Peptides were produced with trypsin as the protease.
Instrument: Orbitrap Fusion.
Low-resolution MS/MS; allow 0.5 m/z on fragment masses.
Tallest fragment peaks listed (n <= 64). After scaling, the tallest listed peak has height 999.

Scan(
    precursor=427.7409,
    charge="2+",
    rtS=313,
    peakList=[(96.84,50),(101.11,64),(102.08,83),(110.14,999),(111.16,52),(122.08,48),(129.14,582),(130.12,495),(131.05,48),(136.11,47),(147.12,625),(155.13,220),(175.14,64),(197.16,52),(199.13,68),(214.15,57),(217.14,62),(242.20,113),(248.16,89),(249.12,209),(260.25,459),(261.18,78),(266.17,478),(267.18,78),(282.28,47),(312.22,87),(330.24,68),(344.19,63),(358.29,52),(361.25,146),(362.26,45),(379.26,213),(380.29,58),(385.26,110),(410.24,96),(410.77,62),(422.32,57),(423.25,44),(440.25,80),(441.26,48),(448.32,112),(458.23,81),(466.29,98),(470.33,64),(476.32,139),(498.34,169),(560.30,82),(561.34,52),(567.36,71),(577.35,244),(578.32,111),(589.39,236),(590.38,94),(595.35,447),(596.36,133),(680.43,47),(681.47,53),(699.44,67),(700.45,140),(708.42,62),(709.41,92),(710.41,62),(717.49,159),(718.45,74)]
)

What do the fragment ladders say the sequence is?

A neutral mass of 853.467 Da follows from the precursor at m/z 427.7409 with charge 2+.

In the y series, reading runs from the C-terminus and begins at water plus a proton (19.018):
y1 147.12: +128.10 = K/Q
y2 260.25: +113.13 = L/I
y4 476.32: +216.07 = a gap that fits D + T, or E + S (order open)
y5 589.39: +113.07 = L/I
y6 717.49: +128.10 = K/Q
From the last y ion up to MH+: 136.98 = H

b series (read from the N-terminus; start 1.007, a proton):
b2 266.17: +265.16 = a gap that fits H + K/Q (order open)
b3 379.26: +113.09 = L/I
b4 466.29: +87.03 = S
b5 595.35: +129.06 = E
b6 708.42: +113.07 = L/I
Last b ion to MH+ minus water: 128.04 = K/Q

The peptide that matches is HQISEIK, with a calculated mass of 853.466 Da. The masses do not tell L from I or K from Q, so that choice is not read from the ladders.

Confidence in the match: 99%
Annotated peaks:
m/z 129.14: y(1)-H2O
m/z 147.12: y(1)
m/z 242.20: y(2)-H2O
m/z 248.16: b(2)-H2O
m/z 249.12: b(2)-NH3
m/z 260.25: y(2)
m/z 266.17: b(2)
m/z 361.25: b(3)-H2O
m/z 379.26: b(3)
m/z 380.29: b(3) M+1
m/z 448.32: b(4)-H2O
m/z 466.29: b(4)
m/z 476.32: y(4)
m/z 567.36: a(5)
m/z 577.35: b(5)-H2O
m/z 589.39: y(5)
m/z 590.38: y(5) M+1
m/z 595.35: b(5)
m/z 596.36: b(5) M+1
m/z 680.43: a(6)
m/z 699.44: y(6)-H2O
m/z 700.45: y(6)-NH3
m/z 708.42: b(6)
m/z 717.49: y(6)
m/z 718.45: y(6) M+1